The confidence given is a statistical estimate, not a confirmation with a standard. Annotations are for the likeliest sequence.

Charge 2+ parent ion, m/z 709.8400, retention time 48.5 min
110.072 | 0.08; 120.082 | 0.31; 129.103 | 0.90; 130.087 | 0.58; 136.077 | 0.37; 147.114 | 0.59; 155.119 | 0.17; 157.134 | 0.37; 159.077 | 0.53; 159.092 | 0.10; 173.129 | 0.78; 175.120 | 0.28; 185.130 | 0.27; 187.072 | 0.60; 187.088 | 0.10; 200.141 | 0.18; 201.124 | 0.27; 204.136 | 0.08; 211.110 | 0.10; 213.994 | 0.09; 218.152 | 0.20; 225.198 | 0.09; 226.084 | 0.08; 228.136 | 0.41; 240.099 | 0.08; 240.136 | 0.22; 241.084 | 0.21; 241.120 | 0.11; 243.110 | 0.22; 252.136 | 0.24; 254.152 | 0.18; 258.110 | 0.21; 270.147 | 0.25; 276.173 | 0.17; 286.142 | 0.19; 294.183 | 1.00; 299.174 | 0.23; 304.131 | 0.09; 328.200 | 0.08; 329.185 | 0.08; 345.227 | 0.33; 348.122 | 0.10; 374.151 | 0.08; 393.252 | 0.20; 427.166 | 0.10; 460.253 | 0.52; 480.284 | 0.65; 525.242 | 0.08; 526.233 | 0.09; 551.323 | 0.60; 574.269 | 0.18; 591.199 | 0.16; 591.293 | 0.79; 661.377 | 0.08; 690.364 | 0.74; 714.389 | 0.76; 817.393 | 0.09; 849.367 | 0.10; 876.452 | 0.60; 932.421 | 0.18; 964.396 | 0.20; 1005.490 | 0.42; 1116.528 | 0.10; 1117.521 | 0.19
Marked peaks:
147.114 → y1 +K
218.152 → y2 +A
460.253 → y4 +NQ
591.293 → y5 +M
690.364 → y6 +V
876.452 → y7 +W
1005.490 → y8 +E
187.072 → b2 +DA
286.142 → b3 +V
129.103 → y1-H2O
130.087 → y1-NH3
200.141 → y2-H2O
201.124 → y2-NH3
328.200 → y3-H2O
329.185 → y3-NH3
574.269 → y5-NH3
1116.528 → y9-NH3
159.077 → a2
299.174 → int(AVQ)
374.151 → int(MNQ)
159.092 → imm(W)
ID: DAVQEWVMNQAK
Reliability: very likely, 90%
Other contenders: nothing close
Calculated mass: 1417.6660 Da
Matched intensity: 43%
Bonds covered: 9 of 11
Protein: CTP synthase 2 (CTPS2, Q9NRF8)
Position in protein: 119-130
Protein's organism: Homo sapiens
Neutral mass: 1417.665 Da
Order not fixed by the main ion series: D1-A2, N9-Q10

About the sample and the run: Source organism: Homo sapiens. These are HCD spectra.